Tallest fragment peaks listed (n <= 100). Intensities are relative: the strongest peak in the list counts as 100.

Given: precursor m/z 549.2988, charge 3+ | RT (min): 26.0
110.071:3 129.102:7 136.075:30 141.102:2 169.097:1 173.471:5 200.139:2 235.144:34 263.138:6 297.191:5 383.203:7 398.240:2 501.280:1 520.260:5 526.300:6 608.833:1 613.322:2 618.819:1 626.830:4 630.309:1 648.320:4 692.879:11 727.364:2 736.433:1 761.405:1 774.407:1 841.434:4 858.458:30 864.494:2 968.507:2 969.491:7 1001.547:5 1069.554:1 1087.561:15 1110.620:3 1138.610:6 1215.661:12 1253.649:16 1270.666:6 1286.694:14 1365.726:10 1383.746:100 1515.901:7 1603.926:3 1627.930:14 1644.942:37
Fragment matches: {"y3+": 383.20, "y4+": 520.26, "y5+": 648.32, "y6+": 761.41, "y7+": 858.46, "y9+": 1087.56, "y10+": 1215.66, "y11+": 1286.69, "y12+": 1383.75, "b2+": 263.14, "y7-NH3+": 841.43, "y8-NH3+": 969.49, "y9-H2O+": 1069.55, "y12-H2O+": 1365.73, "a2+": 235.14, "int PA-CO": 141.10, "int PA": 169.10, "int AK": 200.14, "int PAK": 297.19, "int PAKT": 398.24, "int PAKTQ": 526.30, "int PLQHH": 613.32, "int PLQHHN": 727.36, "immonium H": 110.07, "immonium Y": 136.08}
What it could be:
#1 VYPAKTQPLQHHNL 0.99
PTMs: none
Formula: C75H116N22O20
Explained intensity: 69%
Cleavages seen: 9 of 13
Protein match: HLA class II histocompatibility antigen, DR beta 3 chain (HLA-DRB3, P79483)
Species: Homo sapiens

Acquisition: Sample organism: Homo sapiens. The sample: material: B lymphoblastoid cells (EBV-transformed), HLA-DQ8 immunopurified peptides; extract: anti-HLA-DQ immunoaffinity, acid elution. No enzymatic digestion preceded the measurement of these peptides. The instrument in this experiment was Orbitrap Fusion.